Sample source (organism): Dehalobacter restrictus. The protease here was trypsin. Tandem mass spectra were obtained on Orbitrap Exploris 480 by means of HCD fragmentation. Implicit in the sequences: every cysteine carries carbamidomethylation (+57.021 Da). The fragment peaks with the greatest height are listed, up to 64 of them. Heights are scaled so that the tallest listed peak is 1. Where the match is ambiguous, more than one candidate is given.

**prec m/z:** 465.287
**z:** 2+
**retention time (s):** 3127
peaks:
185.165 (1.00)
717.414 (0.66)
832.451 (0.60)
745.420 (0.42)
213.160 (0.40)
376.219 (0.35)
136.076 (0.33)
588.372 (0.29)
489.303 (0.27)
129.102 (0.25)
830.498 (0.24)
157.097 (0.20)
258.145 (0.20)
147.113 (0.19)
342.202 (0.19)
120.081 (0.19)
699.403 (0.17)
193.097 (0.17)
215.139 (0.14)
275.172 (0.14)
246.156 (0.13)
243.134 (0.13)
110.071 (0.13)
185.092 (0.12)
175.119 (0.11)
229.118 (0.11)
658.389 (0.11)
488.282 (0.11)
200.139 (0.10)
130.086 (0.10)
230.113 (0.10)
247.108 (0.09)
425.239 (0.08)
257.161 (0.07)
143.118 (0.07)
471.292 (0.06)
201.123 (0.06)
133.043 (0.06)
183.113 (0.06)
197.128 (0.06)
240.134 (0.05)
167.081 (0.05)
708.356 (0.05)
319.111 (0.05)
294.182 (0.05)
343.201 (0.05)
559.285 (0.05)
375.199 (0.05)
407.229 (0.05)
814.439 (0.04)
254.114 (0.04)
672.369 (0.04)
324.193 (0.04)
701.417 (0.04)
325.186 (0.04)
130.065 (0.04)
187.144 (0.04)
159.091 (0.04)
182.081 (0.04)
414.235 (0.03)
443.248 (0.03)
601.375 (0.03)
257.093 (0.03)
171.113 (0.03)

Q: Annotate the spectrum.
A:
- 185.165: a2
- 717.414: y6
- 213.160: b2
- 376.219: y3
- 588.372: y5
- 489.303: y4
- 129.102: y1-H2O
- 830.498: y7
- 258.145: y2-NH3
- 147.113: y1
- 342.202: b3
- 699.403: y6-H2O
- 215.139: internal LT
- 275.172: y2
- 243.134: internal LE
- 229.118: internal EV
- 130.086: y1-NH3
- 230.113: internal TQ
- 257.161: y2-H2O
- 471.292: y4-H2O
- 201.123: internal EV-CO
- 197.128: internal LT-H2O
- 324.193: b3-H2O
- 187.144: internal LT-CO
- 443.248: internal EVLT

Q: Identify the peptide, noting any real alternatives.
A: VLEVLTQK 99%

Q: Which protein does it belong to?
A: Large ribosomal subunit protein uL24 (rplX, A0A857DEG6), residues 30 to 37.

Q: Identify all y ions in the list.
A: y1, y2, y3, y4, y5, y6 and y7.

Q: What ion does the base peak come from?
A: It is a2 at m/z 185.165: the first 2 residues (VL), charge 1+, minus CO.